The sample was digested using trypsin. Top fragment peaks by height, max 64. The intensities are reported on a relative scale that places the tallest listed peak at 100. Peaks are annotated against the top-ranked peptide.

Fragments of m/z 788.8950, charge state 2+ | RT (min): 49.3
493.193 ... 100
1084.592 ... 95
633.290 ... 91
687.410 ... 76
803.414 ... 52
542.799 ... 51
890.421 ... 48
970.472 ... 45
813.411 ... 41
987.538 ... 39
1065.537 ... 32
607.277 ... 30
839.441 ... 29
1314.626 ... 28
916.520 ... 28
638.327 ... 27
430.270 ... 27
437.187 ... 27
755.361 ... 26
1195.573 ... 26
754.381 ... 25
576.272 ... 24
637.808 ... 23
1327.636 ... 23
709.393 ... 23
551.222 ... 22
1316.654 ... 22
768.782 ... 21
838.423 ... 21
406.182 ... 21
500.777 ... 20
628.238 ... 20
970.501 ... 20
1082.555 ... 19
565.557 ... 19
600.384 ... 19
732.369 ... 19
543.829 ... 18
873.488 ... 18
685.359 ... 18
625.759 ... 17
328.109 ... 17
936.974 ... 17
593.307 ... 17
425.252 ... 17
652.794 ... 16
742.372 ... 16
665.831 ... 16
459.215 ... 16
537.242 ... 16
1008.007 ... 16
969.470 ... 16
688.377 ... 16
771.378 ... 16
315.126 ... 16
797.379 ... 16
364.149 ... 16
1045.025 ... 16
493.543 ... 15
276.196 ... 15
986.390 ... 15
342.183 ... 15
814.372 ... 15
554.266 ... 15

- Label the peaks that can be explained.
  493.193 [b4+], 542.799 [y10++], 600.384 [y6+], 687.410 [y7+], 873.488 [y8+], 987.538 [y9+], 1084.592 [y10+]

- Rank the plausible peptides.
  YVDDPNWSGIGVVR (99%)

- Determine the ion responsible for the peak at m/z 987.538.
  That peak, m/z 987.538, is y9+: the last 9 residues (NWSGIGVVR), charge 1+.

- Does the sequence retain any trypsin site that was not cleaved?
  The peptide contains none.

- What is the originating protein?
  Pyridoxal-dependent decarboxylase domain-containing protein 1 (PDXDC1, Q6P996), residues 511 to 524.